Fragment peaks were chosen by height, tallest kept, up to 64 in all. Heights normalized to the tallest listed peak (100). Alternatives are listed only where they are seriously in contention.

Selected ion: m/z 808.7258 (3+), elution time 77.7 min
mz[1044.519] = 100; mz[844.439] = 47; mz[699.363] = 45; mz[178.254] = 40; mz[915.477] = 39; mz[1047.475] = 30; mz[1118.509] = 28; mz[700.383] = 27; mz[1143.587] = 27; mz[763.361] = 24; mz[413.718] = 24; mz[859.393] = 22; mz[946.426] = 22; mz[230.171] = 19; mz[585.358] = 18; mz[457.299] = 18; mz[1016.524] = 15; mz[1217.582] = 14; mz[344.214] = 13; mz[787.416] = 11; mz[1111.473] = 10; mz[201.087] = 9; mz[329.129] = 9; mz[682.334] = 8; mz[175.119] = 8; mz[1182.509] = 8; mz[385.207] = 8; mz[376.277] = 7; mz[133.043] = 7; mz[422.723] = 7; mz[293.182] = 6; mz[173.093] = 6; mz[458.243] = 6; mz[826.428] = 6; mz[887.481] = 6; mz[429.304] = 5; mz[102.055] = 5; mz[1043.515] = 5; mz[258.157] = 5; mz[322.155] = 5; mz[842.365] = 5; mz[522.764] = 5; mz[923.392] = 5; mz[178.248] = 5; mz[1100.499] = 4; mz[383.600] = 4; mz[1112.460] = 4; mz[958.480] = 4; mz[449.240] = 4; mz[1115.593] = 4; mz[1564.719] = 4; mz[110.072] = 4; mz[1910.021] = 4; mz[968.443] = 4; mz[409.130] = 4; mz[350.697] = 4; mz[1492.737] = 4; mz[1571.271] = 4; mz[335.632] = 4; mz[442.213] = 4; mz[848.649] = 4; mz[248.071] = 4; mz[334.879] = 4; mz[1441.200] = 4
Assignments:
y1+: 175.12
y2+: 322.16
y6+: 763.36
y7+: 923.39
y9+: 1111.47
y10+: 1182.51
b1+: 344.21
b2+: 457.30
b3+: 585.36
b4+: 700.38
b5+: 787.42
b6+: 844.44
b7+: 915.48
b8+: 1044.52
b9+: 1143.59
y2-CH4SO+: 258.16
y6-CH4SO+: 699.36
y7-CH4SO+: 859.39
y8-CH4SO+: 946.43
y9-CH4SO+: 1047.48
y10-CH4SO+: 1118.51
y11-CH4SO+: 1217.58
b6-H2O+: 826.43
a2+: 429.30
a7+: 887.48
a8+: 1016.52
a9+: 1115.59
AT internal: 173.09
AE internal: 201.09
SC[Carbamidomethyl] internal: 248.07
C[Carbamidomethyl]PA internal: 329.13
PAC[Carbamidomethyl]I internal: 442.21
immonium E: 102.06
immonium C(cam): 133.04
tag ion: 230.17
Top candidate: [TMT6plex]-NIQDSGAEVVATSC[Carbamidomethyl]PAC[Carbamidomethyl]IM[Oxidation]R (very strong)
Chemical formula: C95[13C]4H167N28[15N]O35S3
Mass error: +4.5 ppm
Intensity explained: 77%
Bonds covered: 15 of 19
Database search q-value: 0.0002
Measured neutral mass: 2423.156 Da

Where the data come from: Sample organism: Desulfitobacterium hafniense DCB-2. Sample details: strain: DCB-2; material: cells; extract: OFF-Gel peptide fraction; fraction: 02. Proteolysis: trypsin. Fragmentation was carried out by HCD, with Orbitrap Fusion Lumos as the instrument.